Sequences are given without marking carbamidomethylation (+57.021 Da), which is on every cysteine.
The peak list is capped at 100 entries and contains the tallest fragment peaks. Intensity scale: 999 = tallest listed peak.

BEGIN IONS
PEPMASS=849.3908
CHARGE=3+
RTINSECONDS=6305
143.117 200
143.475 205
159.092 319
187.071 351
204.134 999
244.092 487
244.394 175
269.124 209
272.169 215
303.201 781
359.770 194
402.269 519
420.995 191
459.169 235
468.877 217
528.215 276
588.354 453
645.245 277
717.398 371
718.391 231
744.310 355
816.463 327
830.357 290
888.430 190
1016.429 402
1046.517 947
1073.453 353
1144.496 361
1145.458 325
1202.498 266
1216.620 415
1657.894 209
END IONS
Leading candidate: NGPFGHGYGEGAGEGIDDVEWVVGK
Conf.: 99%
Modifications: none
Formula: C113H160N30O38
Theoretical neutral mass: 2545.1510 Da
Mass error: -0.2 ppm
Matched intensity: 69%
Protein match: EH domain-containing protein 1 (EHD1, Q9H4M9)
Protein positions: 419-443
Peptide ends: one end was not made by the enzyme
Fragment assignments: immonium W = 159.09; int(GE) = 187.07; y2 = 204.13; int(GEG) = 244.09; b3 = 269.12; y3 = 303.20; y4 = 402.27; b11-H2O++ = 528.22; y5 = 588.35; y6 = 717.40; y7 = 816.46; b8 = 830.36; b10 = 1016.43; y9 = 1046.52; b11 = 1073.45; b12 = 1144.50; y11 = 1216.62

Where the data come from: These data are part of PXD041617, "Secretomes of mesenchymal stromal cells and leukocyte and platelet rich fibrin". Sample organism: Homo sapiens. Recorded for this sample: material: L-PRF conditioned medium; extract: conditioned medium, 3 kDa ultrafiltration. The peptides result from digestion with trypsin. Which instrument and fragmentation? LTQ Orbitrap Elite and HCD.